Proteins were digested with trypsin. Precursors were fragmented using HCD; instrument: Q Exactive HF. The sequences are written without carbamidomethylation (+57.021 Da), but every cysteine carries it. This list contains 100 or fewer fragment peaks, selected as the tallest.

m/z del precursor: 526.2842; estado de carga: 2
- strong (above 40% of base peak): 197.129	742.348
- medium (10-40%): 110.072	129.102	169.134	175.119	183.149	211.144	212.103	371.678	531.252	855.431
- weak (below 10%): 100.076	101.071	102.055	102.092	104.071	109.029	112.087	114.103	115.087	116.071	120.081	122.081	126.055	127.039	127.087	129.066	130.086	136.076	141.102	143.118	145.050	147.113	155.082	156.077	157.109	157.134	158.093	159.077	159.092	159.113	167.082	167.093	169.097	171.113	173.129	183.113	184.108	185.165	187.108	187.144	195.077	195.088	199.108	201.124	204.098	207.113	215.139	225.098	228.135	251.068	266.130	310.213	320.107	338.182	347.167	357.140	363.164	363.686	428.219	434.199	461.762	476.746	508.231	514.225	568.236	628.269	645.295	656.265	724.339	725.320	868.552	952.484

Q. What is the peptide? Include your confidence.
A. VPIPNPSGDR (prob. 99%)

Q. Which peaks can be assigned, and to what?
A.
imm R-NH3 112.087
y1-H2O+ 157.109
y1-NH3+ 158.093
a2+ 169.134
y1+ 175.119
internal PI-CO 183.149
internal PN-CO 184.108
b2+ 197.129
internal PI 211.144
internal PN 212.103
y5++ 266.130
b3+ 310.213
y3+ 347.167
internal PSGD 357.140
y7-NH3++ 363.164
y7++ 371.678
y8++ 428.219
y4+ 434.199
y9++ 476.746
y5-NH3+ 514.225
y5+ 531.252
internal PNPSGD 568.236
y6-NH3+ 628.269
y6+ 645.295
y7-H2O+ 724.339
y7-NH3+ 725.320
y7+ 742.348
y8+ 855.431
y9+ 952.484

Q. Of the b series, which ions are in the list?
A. b2 and b3.

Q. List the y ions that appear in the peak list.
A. y1, y3, y4, y5, y6, y7, y8 and y9.

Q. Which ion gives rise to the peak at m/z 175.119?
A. At m/z 175.119 the ion is y1+, which denotes the last residue (R), charge 1+.